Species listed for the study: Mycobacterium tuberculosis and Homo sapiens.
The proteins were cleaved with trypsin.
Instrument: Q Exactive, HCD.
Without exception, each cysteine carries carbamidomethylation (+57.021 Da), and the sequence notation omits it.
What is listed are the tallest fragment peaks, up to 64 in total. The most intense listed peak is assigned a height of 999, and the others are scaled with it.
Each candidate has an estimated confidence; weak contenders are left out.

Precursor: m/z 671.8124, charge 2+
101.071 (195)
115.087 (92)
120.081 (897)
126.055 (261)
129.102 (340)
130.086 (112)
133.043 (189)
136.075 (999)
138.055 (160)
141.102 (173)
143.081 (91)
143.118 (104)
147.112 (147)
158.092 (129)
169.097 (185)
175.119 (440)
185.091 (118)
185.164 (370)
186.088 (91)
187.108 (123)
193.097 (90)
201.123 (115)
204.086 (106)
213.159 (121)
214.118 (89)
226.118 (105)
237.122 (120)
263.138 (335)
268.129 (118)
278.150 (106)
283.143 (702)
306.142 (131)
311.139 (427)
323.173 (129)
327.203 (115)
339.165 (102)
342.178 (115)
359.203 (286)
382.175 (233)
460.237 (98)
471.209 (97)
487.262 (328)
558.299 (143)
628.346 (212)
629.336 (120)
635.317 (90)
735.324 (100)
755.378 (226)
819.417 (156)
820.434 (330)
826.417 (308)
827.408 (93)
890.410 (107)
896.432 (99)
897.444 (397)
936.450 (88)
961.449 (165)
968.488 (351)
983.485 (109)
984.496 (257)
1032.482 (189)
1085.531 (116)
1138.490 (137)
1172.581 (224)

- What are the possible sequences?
  FYAAAM[+15.9949]NAGAPSR 99%

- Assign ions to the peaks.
  175.119: y1, 359.203: y3, 487.262: y5, 558.299: y6, 890.410: y9, 961.449: y10, 1032.482: y11, 311.139: b2, 382.175: b3, 158.092: y1-17, 342.178: y3-17, 755.378: y8-64, 826.417: y9-64, 968.488: y11-64, 283.143: a2, 214.118: internal AAA, 226.118: internal GAP, 306.142: internal YAA, 120.081: immonium F, 136.075: immonium Y

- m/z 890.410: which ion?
  At m/z 890.410: y9, corresponding to the last 9 residues (AMNAGAPSR), charge 1+.